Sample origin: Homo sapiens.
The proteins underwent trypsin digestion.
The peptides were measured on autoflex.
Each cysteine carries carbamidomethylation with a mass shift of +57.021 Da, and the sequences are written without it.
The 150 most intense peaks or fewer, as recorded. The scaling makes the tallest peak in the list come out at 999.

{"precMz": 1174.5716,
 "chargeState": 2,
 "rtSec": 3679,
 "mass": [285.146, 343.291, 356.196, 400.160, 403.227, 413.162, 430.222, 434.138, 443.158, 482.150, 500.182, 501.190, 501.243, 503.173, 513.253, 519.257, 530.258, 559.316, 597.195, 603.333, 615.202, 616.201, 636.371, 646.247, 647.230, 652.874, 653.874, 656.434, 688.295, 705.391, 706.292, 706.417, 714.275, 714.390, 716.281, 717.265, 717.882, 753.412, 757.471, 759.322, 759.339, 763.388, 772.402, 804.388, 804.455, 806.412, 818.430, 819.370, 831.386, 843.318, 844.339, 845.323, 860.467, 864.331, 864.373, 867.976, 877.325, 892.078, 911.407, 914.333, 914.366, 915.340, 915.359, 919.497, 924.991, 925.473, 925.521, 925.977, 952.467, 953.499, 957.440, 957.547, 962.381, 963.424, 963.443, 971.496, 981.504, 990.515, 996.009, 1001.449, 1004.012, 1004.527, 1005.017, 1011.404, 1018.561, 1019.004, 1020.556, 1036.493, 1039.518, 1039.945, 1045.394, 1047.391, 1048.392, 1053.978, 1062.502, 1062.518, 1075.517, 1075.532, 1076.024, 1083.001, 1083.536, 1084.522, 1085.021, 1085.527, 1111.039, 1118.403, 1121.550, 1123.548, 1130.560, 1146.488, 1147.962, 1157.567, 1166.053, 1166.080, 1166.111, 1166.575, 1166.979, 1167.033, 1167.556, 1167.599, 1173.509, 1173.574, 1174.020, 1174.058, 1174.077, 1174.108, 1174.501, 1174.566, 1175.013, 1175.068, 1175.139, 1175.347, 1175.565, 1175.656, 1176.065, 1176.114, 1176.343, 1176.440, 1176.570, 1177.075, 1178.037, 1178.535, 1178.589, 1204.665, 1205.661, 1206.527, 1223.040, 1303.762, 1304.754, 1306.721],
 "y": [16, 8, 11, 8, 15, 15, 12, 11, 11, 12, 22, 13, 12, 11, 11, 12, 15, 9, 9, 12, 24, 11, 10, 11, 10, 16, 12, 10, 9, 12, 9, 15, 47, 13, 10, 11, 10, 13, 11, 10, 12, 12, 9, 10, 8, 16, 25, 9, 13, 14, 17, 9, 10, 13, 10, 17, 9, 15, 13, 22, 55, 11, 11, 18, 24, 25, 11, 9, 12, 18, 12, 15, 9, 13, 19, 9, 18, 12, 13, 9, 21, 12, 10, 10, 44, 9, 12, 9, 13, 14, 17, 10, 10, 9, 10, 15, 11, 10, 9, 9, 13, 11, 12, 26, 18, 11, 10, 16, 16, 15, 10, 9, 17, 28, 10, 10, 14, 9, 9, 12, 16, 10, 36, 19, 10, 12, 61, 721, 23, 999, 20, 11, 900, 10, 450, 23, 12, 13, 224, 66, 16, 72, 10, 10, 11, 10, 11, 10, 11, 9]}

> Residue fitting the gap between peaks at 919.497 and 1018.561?
The gap equals 99.064 and corresponds to valine (V), which has a residue mass of 99.068.

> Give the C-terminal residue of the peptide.
The residue is tyrosine (Y).

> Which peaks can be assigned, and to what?
443.158	y3
500.182	y4
615.202	y5
714.275	y6
843.318	y7
914.366	y8
1045.394	y9
1053.978	y19++
705.391	b7
804.455	b8
919.497	b9
1018.561	b10
1204.665	b12
1303.762	b13
717.882	b14++
753.412	b15++
924.991	b18++
953.499	b19++
1004.012	b20++
597.195	y5-H2O
1075.517	b21-NH3++
1166.053	parent-NH3++
1174.566	parent++
501.190	y4 iso1
616.201	y5 iso1
1076.024	b21-NH3++ iso1
1175.068	parent++ iso1
1175.565	parent++ iso2
1176.065	parent++ iso3
1205.661	b12 iso1

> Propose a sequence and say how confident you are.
{"LAGKPTHVN(deam)VSVVMAEVDGTCY": "90%"}